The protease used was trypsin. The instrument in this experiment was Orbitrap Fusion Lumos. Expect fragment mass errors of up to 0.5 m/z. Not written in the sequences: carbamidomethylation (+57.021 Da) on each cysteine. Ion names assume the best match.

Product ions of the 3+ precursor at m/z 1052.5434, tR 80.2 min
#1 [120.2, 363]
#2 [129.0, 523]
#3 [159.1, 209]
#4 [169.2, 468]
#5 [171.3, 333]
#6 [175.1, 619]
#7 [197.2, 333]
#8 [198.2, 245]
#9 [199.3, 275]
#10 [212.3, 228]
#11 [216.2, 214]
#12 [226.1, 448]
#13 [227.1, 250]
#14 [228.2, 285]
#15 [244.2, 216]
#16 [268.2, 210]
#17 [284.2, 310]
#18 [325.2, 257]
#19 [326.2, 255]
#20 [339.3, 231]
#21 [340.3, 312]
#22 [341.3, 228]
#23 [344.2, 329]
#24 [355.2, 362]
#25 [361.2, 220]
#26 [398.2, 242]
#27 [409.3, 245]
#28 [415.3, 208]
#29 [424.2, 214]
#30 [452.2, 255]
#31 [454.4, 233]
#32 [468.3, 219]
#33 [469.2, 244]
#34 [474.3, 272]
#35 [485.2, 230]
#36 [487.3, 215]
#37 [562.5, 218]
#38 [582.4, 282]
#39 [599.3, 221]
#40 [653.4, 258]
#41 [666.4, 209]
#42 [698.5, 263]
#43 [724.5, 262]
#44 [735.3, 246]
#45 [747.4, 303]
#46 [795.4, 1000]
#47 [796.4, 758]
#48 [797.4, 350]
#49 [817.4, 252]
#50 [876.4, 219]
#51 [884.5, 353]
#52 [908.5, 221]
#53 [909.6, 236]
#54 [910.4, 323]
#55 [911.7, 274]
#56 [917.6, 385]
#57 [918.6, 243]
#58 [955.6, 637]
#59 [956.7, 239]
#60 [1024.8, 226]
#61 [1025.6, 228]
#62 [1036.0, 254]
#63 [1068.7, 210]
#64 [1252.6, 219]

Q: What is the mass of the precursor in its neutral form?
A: In daltons, 3154.608, from (m/z − 1.00728) × 3.

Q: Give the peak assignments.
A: 175.1 y1, 485.2 y3, 599.3 y4, 698.5 y5, 795.4 y6, 910.4 y7, 1252.6 y10, 917.6 y15²⁺, 129.0 b2, 228.2 b5²⁺, 653.4 b7, 724.5 b8, 562.5 b12²⁺, 908.5 b10 or y15-H2O²⁺, 120.2 immonium F

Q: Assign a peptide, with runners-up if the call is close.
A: AGTKPVVALASQQAPQENLDLNDPVNYFR
Confidence: 99%

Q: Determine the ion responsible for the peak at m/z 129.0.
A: mz=129.0; ion=b2; description=the first 2 residues (AG), charge 1+

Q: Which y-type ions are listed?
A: y1, y3, y4, y5, y6, y7, y10 and y15.

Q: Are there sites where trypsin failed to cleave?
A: The peptide contains none.

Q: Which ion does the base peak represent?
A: m/z 795.4 corresponds to y6, i.e. the last 6 residues (PVNYFR), charge 1+.